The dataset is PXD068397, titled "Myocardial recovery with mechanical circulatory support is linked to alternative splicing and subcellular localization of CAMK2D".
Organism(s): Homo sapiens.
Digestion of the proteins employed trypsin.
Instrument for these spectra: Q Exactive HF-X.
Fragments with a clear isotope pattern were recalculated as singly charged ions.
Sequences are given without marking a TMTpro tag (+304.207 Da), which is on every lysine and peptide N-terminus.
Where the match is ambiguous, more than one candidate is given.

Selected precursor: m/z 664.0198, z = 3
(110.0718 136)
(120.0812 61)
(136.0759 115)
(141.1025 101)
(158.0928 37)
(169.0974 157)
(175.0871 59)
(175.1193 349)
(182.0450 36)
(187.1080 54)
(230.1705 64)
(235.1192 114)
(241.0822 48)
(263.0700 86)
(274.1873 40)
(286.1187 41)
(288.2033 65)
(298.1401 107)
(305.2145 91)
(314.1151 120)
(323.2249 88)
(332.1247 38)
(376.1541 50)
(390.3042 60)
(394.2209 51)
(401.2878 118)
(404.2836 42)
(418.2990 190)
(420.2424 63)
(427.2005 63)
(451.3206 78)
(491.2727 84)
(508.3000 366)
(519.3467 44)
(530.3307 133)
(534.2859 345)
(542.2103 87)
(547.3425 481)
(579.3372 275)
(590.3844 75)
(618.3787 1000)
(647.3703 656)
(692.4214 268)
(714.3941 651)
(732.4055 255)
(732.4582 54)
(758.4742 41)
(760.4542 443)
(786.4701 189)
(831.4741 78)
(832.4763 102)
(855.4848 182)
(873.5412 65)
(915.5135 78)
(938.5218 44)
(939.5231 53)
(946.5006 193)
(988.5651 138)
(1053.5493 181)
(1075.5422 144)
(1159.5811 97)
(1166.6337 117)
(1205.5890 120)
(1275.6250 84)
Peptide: LEAPAEEDVW[Oxidation]EILR (high, 90%)
Modifications: oxidation on W10
Elemental formula: C83[13C]7H141N19[15N]2O29
Precursor mass error: -0.2 ppm
Protein match: Myosin-binding protein C, cardiac-type (MYBPC3, Q14896)
Residues: 313-326
Precursor neutral mass: 1989.038 Da
Order not shown by the fragments: none
Ions assigned: 141.1025 (int. AP-CO); 158.0928 (y1-NH3); 169.0974 (int. AP); 175.1193 (y1); 288.2033 (y2); 298.1401 (int. EAP); 305.2145 (tag ion); 314.1151 (int. W[Oxidation]E-H2O); 332.1247 (int. W[Oxidation]E); 390.3042 (a1); 401.2878 (y3); 418.2990 (b1); 519.3467 (a2); 530.3307 (y4); 542.2103 (int. PAEED); 547.3425 (b2); 590.3844 (a3); 618.3787 (b3); 714.3941 (y5-H2O); 732.4055 (y5); 758.4742 (a5); 786.4701 (b5); 831.4741 (y6); 915.5135 (b6); 946.5006 (y7); 1075.5422 (y8); 1159.5811 (b8); 1275.6250 (y10)